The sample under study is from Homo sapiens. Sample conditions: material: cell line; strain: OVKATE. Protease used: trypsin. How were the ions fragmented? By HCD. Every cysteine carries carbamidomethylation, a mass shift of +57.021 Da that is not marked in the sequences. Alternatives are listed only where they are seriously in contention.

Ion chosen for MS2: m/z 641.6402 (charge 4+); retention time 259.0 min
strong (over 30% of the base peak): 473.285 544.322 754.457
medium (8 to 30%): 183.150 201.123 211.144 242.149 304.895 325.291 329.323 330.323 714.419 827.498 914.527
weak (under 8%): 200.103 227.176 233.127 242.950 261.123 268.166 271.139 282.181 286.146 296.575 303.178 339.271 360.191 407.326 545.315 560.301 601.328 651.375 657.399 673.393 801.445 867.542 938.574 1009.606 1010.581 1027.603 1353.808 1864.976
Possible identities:
  ISPYVLQLLLATLQAALPLAGLAGR picked at isotope +1 (fairly confident)
Modifications: none; Theoretical neutral mass: 2561.5309 Da; Explained intensity: 73%; Source protein: ATP-binding cassette sub-family B member 6 (ABCB6, Q9NP58); Location: 70-94; Taxon: Homo sapiens; Observed mass: 2562.532 Da (M+1 peak)
Peak identities: 303.18 (y3 +AGR), 473.29 (y5 +GL), 544.32 (y6 +A), 657.40 (y7 +L), 754.46 (y8 +P), 867.54 (y9 +L), 938.57 (y10 +A), 1009.61 (y11 +A), 201.12 (b2 +IS), 560.30 (b5 +PYV), 673.39 (b6 +L), 801.45 (b7 +Q), 914.53 (b8 +L), 1027.60 (b9 +L), 286.15 (y3-NH3), 1010.58 (b9-NH3), 183.15 (LP-CO internal), 200.10 (QA internal), 211.14 (LP internal), 227.18 (LL internal), 233.13 (PY-CO internal), 242.15 (LQ internal), 261.12 (PY internal), 271.14 (QAA internal), 282.18 (ALP internal), 360.19 (PYV internal), 601.33 (PYVLQ internal), 714.42 (PYVLQL internal)